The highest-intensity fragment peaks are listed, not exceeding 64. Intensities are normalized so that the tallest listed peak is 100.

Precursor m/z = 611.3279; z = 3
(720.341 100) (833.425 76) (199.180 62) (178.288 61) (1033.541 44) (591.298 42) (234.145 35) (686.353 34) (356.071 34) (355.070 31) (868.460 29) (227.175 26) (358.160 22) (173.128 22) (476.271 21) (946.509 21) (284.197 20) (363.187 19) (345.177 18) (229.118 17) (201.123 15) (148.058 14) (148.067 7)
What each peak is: 234.145 [y2], 363.187 [y3], 476.271 [y4], 591.298 [y5], 720.341 [y6], 833.425 [y7], 946.509 [y8], 1033.541 [y9], 227.175 [b2], 284.197 [b3], 686.353 [b7], 345.177 [y3-H2O], 868.460 [b9-H2O], 199.180 [a2], 173.128 [LS-CO internal], 201.123 [LS internal], 229.118 [DI internal], 358.160 [IED internal]
Top candidate: ILGMGDVLSLIEDIESK - 99%
Calculated monoisotopic mass: 1830.9649 Da | Precursor error: -1.6 ppm | Bonds covered: 11 of 16 | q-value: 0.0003 | Precursor neutral mass: 1830.962 Da

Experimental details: The sample was sourced from Escherichia coli. Anti-FLAG pulldown with TEV elution; sulfo-SDA crosslinking (50-1000 µM) with UV stimulation at 365 nm; LysC/trypsin digestion; Superdex peptide SEC fractionation; nanoLC on 50 cm EASY-Spray C18; Orbitrap Fusion Lumos DDA with HCD; xiSEARCH. The sample: run type: fraction series; strain: K12; material: affinity pull-down eluate from cell lysate; genotype: SPA-tagged yacL; treatment: anti-FLAG pull-down, bait YacL; extract: sulfo-SDA crosslinked tryptic peptides, peptide size exclusion fraction; fraction: SEC fraction 07. Enzyme used for proteolysis: trypsin. Mass spectrometer: Orbitrap Fusion Lumos.